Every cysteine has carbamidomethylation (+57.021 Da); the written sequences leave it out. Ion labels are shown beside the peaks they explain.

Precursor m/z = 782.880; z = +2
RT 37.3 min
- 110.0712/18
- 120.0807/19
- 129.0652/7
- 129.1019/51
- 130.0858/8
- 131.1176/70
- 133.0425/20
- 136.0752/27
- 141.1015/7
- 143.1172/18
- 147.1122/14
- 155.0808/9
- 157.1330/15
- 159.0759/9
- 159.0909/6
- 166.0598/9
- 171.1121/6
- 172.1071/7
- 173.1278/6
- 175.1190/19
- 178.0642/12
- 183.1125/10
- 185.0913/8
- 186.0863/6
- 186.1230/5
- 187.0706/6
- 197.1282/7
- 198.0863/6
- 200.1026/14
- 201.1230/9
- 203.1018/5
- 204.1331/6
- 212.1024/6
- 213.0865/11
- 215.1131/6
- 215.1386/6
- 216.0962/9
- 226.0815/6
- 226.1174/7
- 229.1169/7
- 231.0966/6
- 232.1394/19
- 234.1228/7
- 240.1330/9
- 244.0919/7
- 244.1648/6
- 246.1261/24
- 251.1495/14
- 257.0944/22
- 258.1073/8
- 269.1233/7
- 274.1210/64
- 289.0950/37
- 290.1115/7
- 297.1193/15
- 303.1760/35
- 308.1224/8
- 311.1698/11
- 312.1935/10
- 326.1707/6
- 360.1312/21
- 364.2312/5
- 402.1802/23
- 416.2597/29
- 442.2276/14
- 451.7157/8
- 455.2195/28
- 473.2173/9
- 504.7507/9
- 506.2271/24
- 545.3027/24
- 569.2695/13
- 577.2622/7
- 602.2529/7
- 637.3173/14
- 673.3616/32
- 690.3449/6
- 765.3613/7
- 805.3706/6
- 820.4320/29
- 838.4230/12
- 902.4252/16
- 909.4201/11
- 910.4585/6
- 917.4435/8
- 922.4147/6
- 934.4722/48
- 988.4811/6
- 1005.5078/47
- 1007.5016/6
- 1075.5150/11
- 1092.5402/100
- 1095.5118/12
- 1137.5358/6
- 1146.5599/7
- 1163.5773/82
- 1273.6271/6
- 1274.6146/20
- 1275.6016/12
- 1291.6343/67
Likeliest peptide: not identified

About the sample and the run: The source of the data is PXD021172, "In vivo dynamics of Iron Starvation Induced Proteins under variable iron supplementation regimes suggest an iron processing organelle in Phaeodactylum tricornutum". Taxonomy: Phaeodactylum tricornutum. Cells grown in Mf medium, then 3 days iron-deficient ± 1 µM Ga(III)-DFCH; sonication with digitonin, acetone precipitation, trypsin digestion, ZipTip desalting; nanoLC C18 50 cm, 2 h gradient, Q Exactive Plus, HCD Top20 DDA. Conditions of this sample: material: cells. Digestion: trypsin. The instrument in this experiment was Q Exactive Plus.